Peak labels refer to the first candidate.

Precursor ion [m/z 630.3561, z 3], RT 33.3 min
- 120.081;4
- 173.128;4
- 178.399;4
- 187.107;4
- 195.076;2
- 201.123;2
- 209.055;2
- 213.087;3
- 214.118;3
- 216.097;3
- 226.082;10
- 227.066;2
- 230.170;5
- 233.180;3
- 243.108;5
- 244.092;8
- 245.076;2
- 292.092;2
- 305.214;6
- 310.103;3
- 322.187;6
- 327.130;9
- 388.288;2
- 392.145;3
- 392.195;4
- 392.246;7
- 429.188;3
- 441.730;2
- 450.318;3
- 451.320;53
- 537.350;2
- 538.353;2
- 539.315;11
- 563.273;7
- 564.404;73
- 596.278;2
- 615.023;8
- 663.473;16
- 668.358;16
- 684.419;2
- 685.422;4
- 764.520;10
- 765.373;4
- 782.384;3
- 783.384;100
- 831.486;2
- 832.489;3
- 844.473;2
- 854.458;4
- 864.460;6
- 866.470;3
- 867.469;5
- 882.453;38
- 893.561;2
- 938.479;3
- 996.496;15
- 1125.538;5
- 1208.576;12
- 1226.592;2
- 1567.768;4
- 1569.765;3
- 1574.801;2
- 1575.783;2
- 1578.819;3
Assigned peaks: b4 783.384, y2 564.404, y1 451.320, b5 882.453, y3 663.473, b3 668.358, b6 996.496, b8-H2O 1208.576, b2 539.315, NE-H2O internal 226.082, y4 764.520, NE internal 244.092, b1 392.246, intact tag 305.214, b7 1125.538, imm F 120.081, b4-H2O 765.373, a5 854.458, TV-CO internal 173.128, VN internal 214.118, FED internal 392.145, NE-CO internal 216.097, b8 1226.592, ED internal 245.076, ED-H2O internal 227.066, y5 893.561, TV internal 201.123
Proposed sequence: [TMTpro]-SFEDVNETVIK[TMTpro] (very high, 99%)
Modifications: a TMTpro tag on the N-terminus and a TMTpro tag on K11
Monoisotopic mass: 1888.0439 Da
Precursor error: +1.4 ppm
Matched intensity: 76%
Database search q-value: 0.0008
From protein: ADP-ribosylation factor GTPase-activating protein GCS1 (GCS1, P35197)
Position in protein: 260-270
Neutral mass: 1888.046 Da
Order not fixed by the main ion series: none

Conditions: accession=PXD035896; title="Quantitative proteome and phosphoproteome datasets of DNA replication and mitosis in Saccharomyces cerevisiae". The sample was prepared from Saccharomyces cerevisiae. Experimental condition: strain: W303; material: cells; genotype: wild type; medium: YEPD (yeast extract, peptone, glucose); method: TMT isobaric labelling. Digestion protease: trypsin. Fragmentation type: HCD.